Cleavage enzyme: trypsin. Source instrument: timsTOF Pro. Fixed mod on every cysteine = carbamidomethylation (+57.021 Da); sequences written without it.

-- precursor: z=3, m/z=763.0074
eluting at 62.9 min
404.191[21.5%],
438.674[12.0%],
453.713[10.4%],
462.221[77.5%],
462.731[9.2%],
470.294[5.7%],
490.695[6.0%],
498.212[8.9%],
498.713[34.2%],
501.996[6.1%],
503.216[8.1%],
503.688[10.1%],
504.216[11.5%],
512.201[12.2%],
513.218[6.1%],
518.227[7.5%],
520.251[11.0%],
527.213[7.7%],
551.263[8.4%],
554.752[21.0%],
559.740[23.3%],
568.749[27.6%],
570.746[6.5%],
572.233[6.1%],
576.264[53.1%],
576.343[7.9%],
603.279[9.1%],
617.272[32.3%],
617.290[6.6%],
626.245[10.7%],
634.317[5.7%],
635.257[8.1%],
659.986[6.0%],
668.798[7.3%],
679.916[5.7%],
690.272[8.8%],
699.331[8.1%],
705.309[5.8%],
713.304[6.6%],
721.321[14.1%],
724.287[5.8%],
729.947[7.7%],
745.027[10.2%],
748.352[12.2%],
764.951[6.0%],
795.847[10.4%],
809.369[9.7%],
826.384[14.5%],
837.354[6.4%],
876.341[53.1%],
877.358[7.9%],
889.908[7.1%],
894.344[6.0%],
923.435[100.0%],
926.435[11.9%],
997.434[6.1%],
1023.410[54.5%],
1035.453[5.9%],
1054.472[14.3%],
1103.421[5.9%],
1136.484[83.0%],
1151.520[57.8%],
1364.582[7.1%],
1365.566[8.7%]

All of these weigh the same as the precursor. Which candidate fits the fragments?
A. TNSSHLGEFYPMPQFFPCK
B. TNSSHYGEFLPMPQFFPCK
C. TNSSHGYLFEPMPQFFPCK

TNSSHYGEFLPMPQFFPCK, choice B. Matched ions (b and y): 14 for A, 17 for B and 13 for C.

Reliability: 0.99
Peak labels: 404.191 = y3, 438.674 = b8²⁺, 453.713 = y7-NH3²⁺, 462.221 = y7²⁺, 503.688 = b9-NH3²⁺, 512.201 = b9²⁺, 520.251 = int. PQFF, 527.213 = b5, 551.263 = y4, 559.740 = b10-H2O²⁺, 568.749 = b10²⁺, 576.264 = y9²⁺, 617.272 = b11²⁺, 690.272 = b6, 809.369 = y6-NH3, 826.384 = y6, 876.341 = b8, 923.435 = y7, 1023.410 = b9, 1054.472 = y8, 1136.484 = b10, 1151.520 = y9, 1364.582 = b12